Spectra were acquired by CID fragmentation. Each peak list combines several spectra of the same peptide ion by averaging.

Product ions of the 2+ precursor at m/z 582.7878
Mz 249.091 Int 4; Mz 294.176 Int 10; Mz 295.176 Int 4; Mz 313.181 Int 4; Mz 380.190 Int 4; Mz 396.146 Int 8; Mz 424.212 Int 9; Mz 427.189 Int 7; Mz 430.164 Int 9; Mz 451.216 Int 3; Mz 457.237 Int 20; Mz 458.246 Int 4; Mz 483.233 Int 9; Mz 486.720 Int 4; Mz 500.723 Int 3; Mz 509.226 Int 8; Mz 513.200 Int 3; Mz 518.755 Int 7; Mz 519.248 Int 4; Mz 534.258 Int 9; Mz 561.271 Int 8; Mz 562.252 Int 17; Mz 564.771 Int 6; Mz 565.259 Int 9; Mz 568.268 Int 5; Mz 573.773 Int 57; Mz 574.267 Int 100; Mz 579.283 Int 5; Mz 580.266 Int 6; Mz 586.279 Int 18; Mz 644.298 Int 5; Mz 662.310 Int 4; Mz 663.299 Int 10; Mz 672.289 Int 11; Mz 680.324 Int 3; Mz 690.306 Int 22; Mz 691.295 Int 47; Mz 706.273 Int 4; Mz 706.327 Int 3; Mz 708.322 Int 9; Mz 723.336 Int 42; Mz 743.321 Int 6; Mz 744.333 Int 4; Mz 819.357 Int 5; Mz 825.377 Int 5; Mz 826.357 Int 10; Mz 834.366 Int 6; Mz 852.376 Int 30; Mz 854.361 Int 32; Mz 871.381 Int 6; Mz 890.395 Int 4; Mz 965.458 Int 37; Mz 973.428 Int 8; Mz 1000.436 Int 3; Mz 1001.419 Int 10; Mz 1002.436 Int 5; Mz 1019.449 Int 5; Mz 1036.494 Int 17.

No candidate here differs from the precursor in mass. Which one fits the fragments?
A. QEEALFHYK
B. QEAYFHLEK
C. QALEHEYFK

C, QALEHEYFK. Matched b and y ions: 2 for A, 2 for B and 13 for C.

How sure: very high
Fragment ions: 294.18 y2, 457.24 y3, 586.28 y4, 723.34 y5, 852.38 y6, 965.46 y7, 483.23 y7 2+, 1036.49 y8, 518.76 y8 2+, 313.18 b3, 579.28 b5, 708.32 b6, 871.38 b7, 568.27 y4-H2O, 834.37 y6-H2O, 295.18 b3-H2O, 424.21 b4-H2O, 561.27 b5-H2O, 562.25 b5-NH3, 690.31 b6-H2O, 691.30 b6-NH3, 854.36 b7-NH3, 427.19 b7-H2O 2+, 1000.44 b8-H2O, 1001.42 b8-NH3, 500.72 b8-H2O 2+, 680.32 a6, 573.77 p-H2O 2+, 574.27 p-NH3 2+, 380.19 int LEH, 396.15 int EHE, 430.16 int HEY, 509.23 int LEHE, 458.25 y3 M+1, 519.25 y8 2+ M+1, 1002.44 b8-NH3 M+1